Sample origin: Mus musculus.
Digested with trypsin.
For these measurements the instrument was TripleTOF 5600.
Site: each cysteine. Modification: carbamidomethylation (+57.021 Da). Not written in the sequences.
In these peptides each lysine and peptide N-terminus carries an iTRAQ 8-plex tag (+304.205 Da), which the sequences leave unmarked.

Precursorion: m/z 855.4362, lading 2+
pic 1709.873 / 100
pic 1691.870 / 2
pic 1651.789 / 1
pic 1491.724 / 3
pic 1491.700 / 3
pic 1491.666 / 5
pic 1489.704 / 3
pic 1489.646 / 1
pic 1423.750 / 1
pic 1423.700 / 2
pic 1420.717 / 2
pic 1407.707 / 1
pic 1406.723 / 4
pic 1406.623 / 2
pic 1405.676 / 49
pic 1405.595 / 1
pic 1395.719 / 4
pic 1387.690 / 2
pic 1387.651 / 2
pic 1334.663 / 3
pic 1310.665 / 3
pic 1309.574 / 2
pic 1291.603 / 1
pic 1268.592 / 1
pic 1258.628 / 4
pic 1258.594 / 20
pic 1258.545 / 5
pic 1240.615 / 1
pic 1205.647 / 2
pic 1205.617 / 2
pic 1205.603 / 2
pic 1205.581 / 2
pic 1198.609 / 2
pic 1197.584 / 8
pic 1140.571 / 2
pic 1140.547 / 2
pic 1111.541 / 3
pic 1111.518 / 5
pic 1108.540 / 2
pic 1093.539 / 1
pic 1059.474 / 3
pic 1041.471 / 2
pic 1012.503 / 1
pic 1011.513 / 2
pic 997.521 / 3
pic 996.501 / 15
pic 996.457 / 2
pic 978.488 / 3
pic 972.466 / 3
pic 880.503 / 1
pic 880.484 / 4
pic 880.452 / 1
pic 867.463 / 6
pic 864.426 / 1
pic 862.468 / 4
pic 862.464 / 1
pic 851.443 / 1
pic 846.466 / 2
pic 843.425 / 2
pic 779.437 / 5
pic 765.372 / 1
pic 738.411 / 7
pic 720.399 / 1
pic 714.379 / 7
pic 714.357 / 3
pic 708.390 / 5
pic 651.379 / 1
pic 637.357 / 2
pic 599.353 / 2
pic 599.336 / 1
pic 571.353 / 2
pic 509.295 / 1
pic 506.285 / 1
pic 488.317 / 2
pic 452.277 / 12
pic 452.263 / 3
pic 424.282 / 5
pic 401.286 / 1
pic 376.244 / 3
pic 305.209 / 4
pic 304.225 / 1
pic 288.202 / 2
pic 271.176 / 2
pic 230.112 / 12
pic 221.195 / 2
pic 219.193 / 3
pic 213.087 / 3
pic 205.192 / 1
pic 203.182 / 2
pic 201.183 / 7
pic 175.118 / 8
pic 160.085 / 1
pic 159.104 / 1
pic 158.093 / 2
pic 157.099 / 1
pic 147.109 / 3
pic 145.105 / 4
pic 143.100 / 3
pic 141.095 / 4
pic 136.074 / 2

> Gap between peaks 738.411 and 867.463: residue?
Gap: 129.052 | Match: glutamate (E) | Residue mass: 129.043

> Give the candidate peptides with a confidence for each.
FFDEESYSLLR [0.99]

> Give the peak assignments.
y1 (175.118); y2 (288.202); y3 (401.286); y4 (488.317); y5 (651.379); y6 (738.411); y7 (867.463); y8 (996.501); y9 (1111.518); y10 (1258.594); b1 (452.277); b2 (599.353); b3 (714.379); b4 (843.425); b5 (972.466); b6 (1059.474); b8 (1309.574); y1-NH3 (158.093); y2-NH3 (271.176); y6-H2O (720.399); y8-H2O (978.488); b6-H2O (1041.471); b8-H2O (1291.603); a1 (424.282); a2 (571.353); parent (1709.873); immonium Y (136.074); tag ion (305.209)

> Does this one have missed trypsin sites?
No missed sites.

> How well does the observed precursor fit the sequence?
The theoretical m/z is 855.4380, which gives an error of -2.1 ppm.

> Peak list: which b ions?
b1, b2, b3, b4, b5, b6 and b8.

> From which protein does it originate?
Translocon-associated protein subunit delta (Ssr4, Q62186), residues 105 to 115.